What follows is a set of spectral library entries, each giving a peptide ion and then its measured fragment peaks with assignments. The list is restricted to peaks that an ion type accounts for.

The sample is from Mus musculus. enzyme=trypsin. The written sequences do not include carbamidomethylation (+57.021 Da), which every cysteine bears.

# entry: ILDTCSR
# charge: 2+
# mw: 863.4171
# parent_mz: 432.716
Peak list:
112.087:4 immonium R-NH3
158.092:9 y_1-NH3
175.119:46 y_1
199.180:57 a_2
227.175:12 b_2
245.124:4 y_2-NH3
262.151:5 y_2
422.183:4 y_3
523.228:41 y_4
620.250:5 y_5-H2O
638.256:100 y_5
751.340:47 y_6
$$$$
Confidence: 98%